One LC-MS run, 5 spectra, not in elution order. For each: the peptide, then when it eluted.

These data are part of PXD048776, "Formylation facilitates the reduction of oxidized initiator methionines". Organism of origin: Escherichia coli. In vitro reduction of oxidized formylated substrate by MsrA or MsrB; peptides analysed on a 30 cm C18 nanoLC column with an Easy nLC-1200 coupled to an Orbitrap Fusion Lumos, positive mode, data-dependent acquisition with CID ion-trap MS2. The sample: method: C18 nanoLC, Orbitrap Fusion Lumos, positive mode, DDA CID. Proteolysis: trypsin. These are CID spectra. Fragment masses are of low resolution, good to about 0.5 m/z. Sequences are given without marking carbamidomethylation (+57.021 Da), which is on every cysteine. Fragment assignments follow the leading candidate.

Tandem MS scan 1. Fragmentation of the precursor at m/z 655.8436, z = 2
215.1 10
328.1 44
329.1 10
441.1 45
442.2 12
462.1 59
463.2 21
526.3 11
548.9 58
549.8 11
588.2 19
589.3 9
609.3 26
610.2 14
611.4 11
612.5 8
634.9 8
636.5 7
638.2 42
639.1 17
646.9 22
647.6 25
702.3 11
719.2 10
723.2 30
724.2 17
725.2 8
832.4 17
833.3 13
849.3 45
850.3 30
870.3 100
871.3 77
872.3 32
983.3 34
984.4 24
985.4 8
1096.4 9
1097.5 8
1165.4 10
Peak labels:
462.1 y4
609.3 y5
723.2 y6
870.3 y7
983.3 y8
1096.4 y9
548.9 y9 2+
215.1 b2
328.1 b3
441.1 b4
588.2 b5
702.3 b6
849.3 b7
832.4 b7-NH3
646.9 parent-H2O 2+
442.2 b4 M+1
463.2 y4 M+1
589.3 b5 M+1
724.2 y6 M+1
850.3 b7 M+1
984.4 y8 M+1
1097.5 y9 M+1
Plausible peptides:
- DVLIFNFPM[Oxidation]AK: high, 95%
RT: 92.4 min

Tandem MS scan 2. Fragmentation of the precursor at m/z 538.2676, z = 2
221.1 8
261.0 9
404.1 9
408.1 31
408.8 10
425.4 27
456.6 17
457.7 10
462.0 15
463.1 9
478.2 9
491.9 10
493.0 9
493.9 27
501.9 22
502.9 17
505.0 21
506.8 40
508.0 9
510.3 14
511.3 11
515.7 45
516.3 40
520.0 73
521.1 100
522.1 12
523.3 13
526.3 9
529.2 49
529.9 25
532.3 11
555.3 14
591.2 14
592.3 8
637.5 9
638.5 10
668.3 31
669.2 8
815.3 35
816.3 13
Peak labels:
521.1 y4
668.3 y5
815.3 y6
261.0 b2
408.1 b3
555.3 b4
529.2 parent-H2O 2+
522.1 y4 M+1
669.2 y5 M+1
Plausible peptides:
- M[Dioxidation]PFFFNLK: high, 90%
RT: 92.3 min

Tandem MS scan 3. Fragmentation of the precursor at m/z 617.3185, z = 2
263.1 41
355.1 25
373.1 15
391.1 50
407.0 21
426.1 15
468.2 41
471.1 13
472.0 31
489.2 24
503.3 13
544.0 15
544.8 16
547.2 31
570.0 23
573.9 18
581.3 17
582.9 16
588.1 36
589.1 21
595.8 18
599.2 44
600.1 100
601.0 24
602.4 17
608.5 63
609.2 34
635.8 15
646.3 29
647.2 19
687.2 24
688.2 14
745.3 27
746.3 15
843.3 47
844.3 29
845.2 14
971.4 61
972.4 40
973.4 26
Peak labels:
263.1 y2
391.1 y3
547.2 y5
646.3 y6
745.3 y7
972.4 y10
489.2 b5
588.1 b6
687.2 b7
843.3 b9
971.4 b10
373.1 y3-H2O
471.1 b5-H2O
608.5 parent-H2O 2+
609.2 parent-NH3 2+
746.3 y7 M+1
844.3 b9 M+1
973.4 y10 M+1
Plausible peptides:
- NM[Oxidation]VGAVVGVQPF: very high, 99%
RT: 79.2 min

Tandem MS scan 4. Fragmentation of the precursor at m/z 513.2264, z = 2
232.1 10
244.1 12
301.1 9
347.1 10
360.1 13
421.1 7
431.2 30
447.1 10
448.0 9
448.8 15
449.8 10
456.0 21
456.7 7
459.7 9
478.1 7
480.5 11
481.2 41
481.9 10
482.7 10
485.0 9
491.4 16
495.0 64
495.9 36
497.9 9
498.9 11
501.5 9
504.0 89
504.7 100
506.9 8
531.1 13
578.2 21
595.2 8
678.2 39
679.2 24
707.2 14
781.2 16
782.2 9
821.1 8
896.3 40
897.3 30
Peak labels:
232.1 y2
360.1 y3
431.2 y4
578.2 y5
707.2 y6
595.2 b5
301.1 b3-H2O
504.0 parent-H2O 2+
Plausible peptides:
- M[Oxidation]GNEFAQGR: very high, 99%
RT: 24.8 min

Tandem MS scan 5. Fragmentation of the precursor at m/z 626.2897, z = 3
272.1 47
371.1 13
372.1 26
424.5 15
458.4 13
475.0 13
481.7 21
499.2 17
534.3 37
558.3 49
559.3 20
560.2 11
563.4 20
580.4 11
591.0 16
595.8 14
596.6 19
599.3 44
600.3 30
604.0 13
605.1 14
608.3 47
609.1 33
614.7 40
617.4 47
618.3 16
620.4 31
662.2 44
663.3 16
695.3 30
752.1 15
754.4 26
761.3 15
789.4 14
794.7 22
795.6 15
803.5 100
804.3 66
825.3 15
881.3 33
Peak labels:
272.1 y2
371.1 y3
499.2 y4
662.2 y5
761.3 y6
424.5 y7 2+
481.7 y8 2+
563.4 y9 2+
752.1 b6
458.4 b7 2+
608.3 b10 2+
803.5 b13 2+
599.3 b10-H2O 2+
663.3 y5 M+1
Plausible peptides:
- LM[Oxidation]TEFNYNSVM[Dioxidation]QVPR: high, 90%
RT: 65.8 min